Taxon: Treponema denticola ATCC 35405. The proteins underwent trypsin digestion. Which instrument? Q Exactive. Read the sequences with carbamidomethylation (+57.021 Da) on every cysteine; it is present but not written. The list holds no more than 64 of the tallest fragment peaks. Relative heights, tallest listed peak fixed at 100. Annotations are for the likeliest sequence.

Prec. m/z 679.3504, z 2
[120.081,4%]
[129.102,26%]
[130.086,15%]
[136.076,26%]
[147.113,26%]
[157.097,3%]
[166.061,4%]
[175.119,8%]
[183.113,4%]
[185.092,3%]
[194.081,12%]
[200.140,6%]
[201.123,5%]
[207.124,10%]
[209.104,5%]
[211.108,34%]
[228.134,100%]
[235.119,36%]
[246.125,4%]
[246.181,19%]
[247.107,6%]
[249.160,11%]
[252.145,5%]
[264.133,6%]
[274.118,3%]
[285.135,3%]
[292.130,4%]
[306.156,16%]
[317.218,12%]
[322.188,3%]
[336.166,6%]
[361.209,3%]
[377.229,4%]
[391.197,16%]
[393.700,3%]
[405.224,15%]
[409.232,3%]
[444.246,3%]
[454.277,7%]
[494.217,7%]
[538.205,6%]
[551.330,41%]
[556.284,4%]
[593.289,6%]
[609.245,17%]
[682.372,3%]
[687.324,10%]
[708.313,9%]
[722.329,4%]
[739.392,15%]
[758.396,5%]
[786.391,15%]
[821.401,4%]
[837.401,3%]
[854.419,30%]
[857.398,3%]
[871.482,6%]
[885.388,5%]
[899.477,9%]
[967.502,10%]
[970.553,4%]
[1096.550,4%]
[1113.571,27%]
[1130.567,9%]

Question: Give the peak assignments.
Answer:
ion	m/z
y1 +K	147.113
y2 +V	246.181
y3 +A	317.218
y4 +H	454.277
y5 +P	551.330
y6 +M	682.372
y7 +G	739.392
y8 +N(+0.98)	854.419
y9 +L	967.502
y10 +Y	1130.567
b2 +VQ	228.134
b3 +Y	391.197
y1-H2O	129.102
y1-NH3	130.086
b2-NH3	211.108
a2	200.140
int(PH-CO)	207.124
int(HA)	209.104
int(PH)	235.119
int(QY-CO)	264.133
int(QY)	292.130
int(PHA)	306.156
int(PHAV)	405.224
Imm-Y	136.076

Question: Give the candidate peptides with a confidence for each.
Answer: VQYLN(+0.98)GMPHAVK, probability 99%